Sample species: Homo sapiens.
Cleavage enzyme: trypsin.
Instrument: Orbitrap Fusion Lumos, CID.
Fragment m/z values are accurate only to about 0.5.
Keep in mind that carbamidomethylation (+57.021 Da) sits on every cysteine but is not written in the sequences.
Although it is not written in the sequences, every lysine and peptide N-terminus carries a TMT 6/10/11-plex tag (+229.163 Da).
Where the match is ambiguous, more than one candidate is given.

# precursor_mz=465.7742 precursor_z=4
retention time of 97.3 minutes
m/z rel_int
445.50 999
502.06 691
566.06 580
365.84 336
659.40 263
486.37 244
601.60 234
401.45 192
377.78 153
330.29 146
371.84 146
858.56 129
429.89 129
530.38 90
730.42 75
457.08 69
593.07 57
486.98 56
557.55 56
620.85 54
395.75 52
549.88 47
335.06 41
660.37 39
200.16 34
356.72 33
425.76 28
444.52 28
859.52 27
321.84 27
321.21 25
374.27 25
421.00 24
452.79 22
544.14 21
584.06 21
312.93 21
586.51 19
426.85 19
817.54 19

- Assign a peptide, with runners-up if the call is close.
  GNEEAQIFRPLK (confidence 99%)

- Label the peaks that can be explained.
  586.51 (y3); 371.84 (y4²⁺); 445.50 (y5²⁺); 502.06 (y6²⁺); 566.06 (y7²⁺); 377.78 (y7³⁺); 601.60 (y8²⁺); 530.38 (b3); 659.40 (b4); 330.29 (b4²⁺); 730.42 (b5); 365.84 (b5²⁺); 858.56 (b6); 429.89 (b6²⁺); 486.37 (b7²⁺); 401.45 (b2 or y8³⁺); 660.37 (b4+i); 859.52 (b6+i)

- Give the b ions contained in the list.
  b3, b4, b5, b6 and b7.

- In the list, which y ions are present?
  y3, y4, y5, y6, y7 and y8.